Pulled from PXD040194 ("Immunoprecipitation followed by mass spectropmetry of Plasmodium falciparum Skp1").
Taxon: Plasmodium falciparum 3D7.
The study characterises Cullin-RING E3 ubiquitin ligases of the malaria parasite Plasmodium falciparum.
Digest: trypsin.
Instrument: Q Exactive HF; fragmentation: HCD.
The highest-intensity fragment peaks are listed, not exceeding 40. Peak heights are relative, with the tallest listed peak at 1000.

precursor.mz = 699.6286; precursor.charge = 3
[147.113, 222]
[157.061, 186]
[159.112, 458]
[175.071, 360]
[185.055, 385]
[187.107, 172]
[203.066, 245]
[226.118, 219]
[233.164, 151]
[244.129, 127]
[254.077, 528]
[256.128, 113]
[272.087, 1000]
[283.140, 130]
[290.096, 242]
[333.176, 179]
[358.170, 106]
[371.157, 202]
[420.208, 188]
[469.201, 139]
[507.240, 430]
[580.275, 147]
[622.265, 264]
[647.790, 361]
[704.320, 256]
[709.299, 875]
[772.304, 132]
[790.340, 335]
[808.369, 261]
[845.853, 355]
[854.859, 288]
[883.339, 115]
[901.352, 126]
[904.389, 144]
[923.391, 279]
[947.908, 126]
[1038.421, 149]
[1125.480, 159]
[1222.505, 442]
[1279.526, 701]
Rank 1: DSSVEGDKGPSDDVSDSSGEK
How sure: 99%
Alternatives: none
Mods: none
Formula: C81H129N23O42
Backbone bonds with an ion: 16 of 20
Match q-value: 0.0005
Protein: Endoplasmin, putative (PF3D7_1222300, Q8I0V4)
Residues: 29-49
Stretches of unproven order: D1-S2, G6-D7, P10-S11, G19-E20
Ions assigned:
m/z 147.113: y1+
m/z 159.112: internal-SV-CO
m/z 175.071: a2+
m/z 185.055: b2-H2O+
m/z 187.107: internal-SV
m/z 203.066: b2+
m/z 244.129: internal-DK
m/z 272.087: b3-H2O+
m/z 290.096: b3+
m/z 333.176: y3+
m/z 358.170: internal-GDKG
m/z 371.157: b4-H2O+
m/z 420.208: y4+
m/z 507.240: y5+
m/z 622.265: y6+
m/z 704.320: y14++
m/z 709.299: y7+
m/z 790.340: y16++
m/z 808.369: y8+
m/z 845.853: y17-H2O++
m/z 854.859: y17++
m/z 904.389: y18++
m/z 923.391: y9+
m/z 947.908: y19++
m/z 1038.421: y10+
m/z 1222.505: y12+
m/z 1279.526: y13+